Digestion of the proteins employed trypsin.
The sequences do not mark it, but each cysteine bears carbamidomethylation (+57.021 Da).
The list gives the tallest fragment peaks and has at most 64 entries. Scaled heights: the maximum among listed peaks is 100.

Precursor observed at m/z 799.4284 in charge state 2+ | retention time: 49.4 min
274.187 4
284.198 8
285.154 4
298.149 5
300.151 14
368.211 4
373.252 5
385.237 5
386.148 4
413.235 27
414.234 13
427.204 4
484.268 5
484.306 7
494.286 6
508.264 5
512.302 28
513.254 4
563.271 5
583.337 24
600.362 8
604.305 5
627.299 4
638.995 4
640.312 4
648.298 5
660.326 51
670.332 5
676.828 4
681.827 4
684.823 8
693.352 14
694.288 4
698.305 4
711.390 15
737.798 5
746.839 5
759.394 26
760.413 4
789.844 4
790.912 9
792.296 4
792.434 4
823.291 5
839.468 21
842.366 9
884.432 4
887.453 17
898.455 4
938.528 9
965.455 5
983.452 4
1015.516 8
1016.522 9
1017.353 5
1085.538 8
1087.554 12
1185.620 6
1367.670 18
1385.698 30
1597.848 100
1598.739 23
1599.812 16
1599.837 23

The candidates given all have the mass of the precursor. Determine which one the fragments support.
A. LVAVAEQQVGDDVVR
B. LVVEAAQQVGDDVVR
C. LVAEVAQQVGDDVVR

It is C, LVAEVAQQVGDDVVR. Looking at matched b and y ions, we get 14 for A, 14 for B and 17 for C.

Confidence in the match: very high
Marked peaks: y2 274.187, b3 284.198, int QVG 285.154, y3 373.252, b4 413.235, y9^2+ 508.264, b5 512.302, b6 583.337, y6 660.326, y13^2+ 693.352, b7 711.390, y7 759.394, parent-17^2+ 790.912, b8 839.468, y8 887.453, b9 938.528, y9 1015.516, y9 13C 1016.522, y11 1185.620, y13-18 1367.670, y13 1385.698, parent 1597.848